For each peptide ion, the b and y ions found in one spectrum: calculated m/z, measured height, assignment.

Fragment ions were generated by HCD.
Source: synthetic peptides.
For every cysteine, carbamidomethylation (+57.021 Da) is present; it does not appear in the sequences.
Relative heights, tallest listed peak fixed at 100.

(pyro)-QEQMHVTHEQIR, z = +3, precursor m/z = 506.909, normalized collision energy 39
175.12   45% y1
241.08   46% b2
288.20   16% y2
341.69   55% y5++
369.14   56% b3
392.21   23% y6++
416.26   54% y3
441.74   11% y7++
487.71   4% b8++
510.27   30% y8++
545.30   100% y4
552.23   2% b9++
575.79   6% y9++
616.26   2% b10++
637.24   23% b5
682.36   43% y5
704.34   1% y11++
736.31   7% b6
783.41   78% y6
837.36   6% b7
882.48   35% y7
974.41   1% b8
1019.54   5% y8

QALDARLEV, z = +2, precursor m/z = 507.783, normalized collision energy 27
118.09   21% y1
200.10   23% b2
247.13   4% y2
313.19   11% b3
360.21   2% y3
408.23   13% y7++
449.24   21% b8++
516.31   19% y4
587.35   68% y5
702.38   100% y6
815.46   74% y7
886.50   17% y8
897.48   2% b8

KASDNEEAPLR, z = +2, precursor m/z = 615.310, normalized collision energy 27
175.12   27% y1
200.14   21% b2
385.26   32% y3
402.20   51% b4
456.29   37% y4
585.34   39% y5
714.38   27% y6
774.33   21% b7
828.42   65% y7
845.36   16% b8
943.45   17% y8
1030.48   100% y9
1055.50   14% b10
1101.52   98% y10

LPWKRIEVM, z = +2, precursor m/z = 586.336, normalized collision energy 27
150.06   4% y1
211.14   7% b2
249.13   3% y2
397.22   3% b3
462.28   10% b7++
481.27   12% y7++
511.81   25% b8++
529.79   100% y8++
647.35   4% y5
681.42   1% b5
775.45   10% y6
794.50   1% b6
923.55   5% b7
961.53   23% y7
1022.61   3% b8
1058.58   7% y8

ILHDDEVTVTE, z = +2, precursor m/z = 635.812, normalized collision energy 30
148.06   30% y1
249.11   100% y2
348.18   4% y3
364.23   7% b3
462.23   8% b8++
594.29   9% b5
723.33   25% b6
792.36   5% y7
822.40   28% b7
923.45   30% b8
1022.52   13% b9

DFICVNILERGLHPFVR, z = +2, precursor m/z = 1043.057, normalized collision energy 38
175.12   100% y1
263.10   79% b2
274.19   8% y2
376.19   50% b3
491.29   27% y8++
518.31   76% y4
536.22   13% b4
655.37   13% y5
668.90   8% y11++
784.41   12% b13++
825.47   44% y7
985.54   79% y16++
1430.75   22% b12
1567.80   13% b13